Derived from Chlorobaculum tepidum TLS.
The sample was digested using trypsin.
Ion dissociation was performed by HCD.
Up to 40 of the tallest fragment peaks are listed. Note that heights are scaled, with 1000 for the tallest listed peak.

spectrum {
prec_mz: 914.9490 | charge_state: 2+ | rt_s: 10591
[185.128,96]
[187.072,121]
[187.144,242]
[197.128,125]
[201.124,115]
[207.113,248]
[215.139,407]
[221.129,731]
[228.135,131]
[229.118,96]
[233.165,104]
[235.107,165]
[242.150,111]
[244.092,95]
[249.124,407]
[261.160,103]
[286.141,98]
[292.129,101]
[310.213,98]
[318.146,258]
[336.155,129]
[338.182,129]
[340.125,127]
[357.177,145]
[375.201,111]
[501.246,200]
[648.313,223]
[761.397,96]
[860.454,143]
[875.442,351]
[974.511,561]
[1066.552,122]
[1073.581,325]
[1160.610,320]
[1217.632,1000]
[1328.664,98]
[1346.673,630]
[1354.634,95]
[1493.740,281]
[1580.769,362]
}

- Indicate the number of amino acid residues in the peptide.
  Peptide length = 15 residues.

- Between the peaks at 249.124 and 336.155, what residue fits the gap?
  The difference is 87.031, which corresponds to serine (S), residue mass 87.032.

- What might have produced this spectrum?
  TFSFEGSVVNLFYYR (confident, 99%)

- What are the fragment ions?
  187.072 -> internal EG, 207.113 -> internal FS-CO, 221.129 -> a2, 228.135 -> internal NL, 233.165 -> internal LF-CO, 235.107 -> internal FS, 249.124 -> b2, 261.160 -> internal LF, 318.146 -> b3-H2O, 336.155 -> b3, 338.182 -> y2, 375.201 -> internal NLF, 501.246 -> y3, 648.313 -> y4, 761.397 -> y5, 875.442 -> y6, 974.511 -> y7, 1073.581 -> y8, 1160.610 -> y9, 1217.632 -> y10, 1328.664 -> b12, 1346.673 -> y11, 1493.740 -> y12, 1580.769 -> y13

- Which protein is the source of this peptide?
  Bacteriochlorophyll a protein (fmoA, Q46393), residues 112 to 126.

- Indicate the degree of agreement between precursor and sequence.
  By calculation the m/z is 914.9489, which means an error of +0.1 ppm.

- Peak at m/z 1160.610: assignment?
  The m/z 1160.610 peak is y9, meaning the last 9 residues (SVVNLFYYR), charge 1+.

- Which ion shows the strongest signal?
  The peak at m/z 1217.632 comes from y10, that is, the last 10 residues (GSVVNLFYYR), charge 1+.